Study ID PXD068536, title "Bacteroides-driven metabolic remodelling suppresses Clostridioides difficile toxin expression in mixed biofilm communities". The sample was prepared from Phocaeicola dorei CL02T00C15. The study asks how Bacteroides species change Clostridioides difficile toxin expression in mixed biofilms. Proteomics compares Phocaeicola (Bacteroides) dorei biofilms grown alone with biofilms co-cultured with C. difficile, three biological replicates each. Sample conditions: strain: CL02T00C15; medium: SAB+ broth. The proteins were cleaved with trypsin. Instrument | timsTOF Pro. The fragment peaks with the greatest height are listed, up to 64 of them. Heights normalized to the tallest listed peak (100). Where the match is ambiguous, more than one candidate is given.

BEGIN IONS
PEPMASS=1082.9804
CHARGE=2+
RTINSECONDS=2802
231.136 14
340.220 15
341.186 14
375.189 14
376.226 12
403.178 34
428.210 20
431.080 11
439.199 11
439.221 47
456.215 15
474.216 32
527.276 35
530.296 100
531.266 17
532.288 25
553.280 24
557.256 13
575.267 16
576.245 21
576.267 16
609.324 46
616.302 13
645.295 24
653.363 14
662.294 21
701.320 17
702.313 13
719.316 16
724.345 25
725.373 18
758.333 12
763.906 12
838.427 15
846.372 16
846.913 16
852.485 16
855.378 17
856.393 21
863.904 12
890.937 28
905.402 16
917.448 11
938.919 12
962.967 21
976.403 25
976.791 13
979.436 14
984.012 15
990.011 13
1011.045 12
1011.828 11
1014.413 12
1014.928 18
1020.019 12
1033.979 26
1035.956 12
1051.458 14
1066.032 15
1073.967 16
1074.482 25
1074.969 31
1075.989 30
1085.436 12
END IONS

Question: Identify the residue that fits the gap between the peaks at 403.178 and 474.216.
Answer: Gap 71.038: alanine (A), residue mass 71.037.

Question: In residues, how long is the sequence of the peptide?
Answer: Length: 20 residues.

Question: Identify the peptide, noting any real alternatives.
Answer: SSDIATSGWGNAYMDGIEYK (0.99)

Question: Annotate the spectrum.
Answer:
* 439.221 = y3
* 609.324 = y5
* 724.345 = y6
* 855.378 = y7
* 846.372 = y15++
* 403.178 = b4
* 474.216 = b5
* 575.267 = b6
* 662.294 = b7
* 719.316 = b8
* 905.402 = b9
* 456.215 = b5-H2O
* 557.256 = b6-H2O
* 701.320 = b8-H2O
* 1073.967 = parent-H2O++
* 1074.482 = parent-NH3++